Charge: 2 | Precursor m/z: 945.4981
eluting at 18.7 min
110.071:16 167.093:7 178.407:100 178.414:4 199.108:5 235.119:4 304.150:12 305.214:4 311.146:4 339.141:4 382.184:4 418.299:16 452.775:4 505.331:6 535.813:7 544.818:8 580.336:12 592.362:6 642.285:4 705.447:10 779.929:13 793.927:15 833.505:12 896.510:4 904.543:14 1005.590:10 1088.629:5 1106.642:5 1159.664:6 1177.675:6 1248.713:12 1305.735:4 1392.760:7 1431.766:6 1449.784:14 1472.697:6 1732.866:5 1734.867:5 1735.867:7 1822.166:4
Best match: [+304.2071]-ISSIQATTAAGSGHPTS
Confidence: 99%
Modifications: a TMTpro tag on the N-terminus; Molecular formula: C73[13C]7H133N21[15N]2O29; Error: +0.1 ppm; Bond coverage: 14 of 16; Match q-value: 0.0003; Protein match: Transketolase (TKT, P29401); Species: Homo sapiens; Residues whose order the peaks leave open: P15-S17
What each peak is:
110.071:16[imm H] 167.093:7[n/a] 178.407:100[n/a] 178.414:4[n/a] 199.108:5[int(PT)] 235.119:4[int(HP)] 304.150:12[y3] 305.214:4[cleaved tag] 311.146:4[n/a] 339.141:4[int(GSGH)] 382.184:4[n/a] 418.299:16[b1] 452.775:4[n/a] 505.331:6[b2] 535.813:7[n/a] 544.818:8[n/a] 580.336:12[n/a] 592.362:6[b3] 642.285:4[y7] 705.447:10[b4] 779.929:13[n/a] 793.927:15[b14^2] 833.505:12[b5] 896.510:4[n/a] 904.543:14[b6] 1005.590:10[b7] 1088.629:5[b8-H2O] 1106.642:5[b8] 1159.664:6[b9-H2O] 1177.675:6[b9] 1248.713:12[b10] 1305.735:4[b11] 1392.760:7[b12] 1431.766:6[b13-H2O] 1449.784:14[b13] 1472.697:6[y16] 1732.866:5[n/a] 1734.867:5[n/a] 1735.867:7[n/a] 1822.166:4[n/a]

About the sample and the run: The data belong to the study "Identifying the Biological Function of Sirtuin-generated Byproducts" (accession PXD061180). The sample analysed here came from Homo sapiens. Protease: trypsin. Fragment spectra were generated by HCD and measured on Orbitrap Fusion Lumos.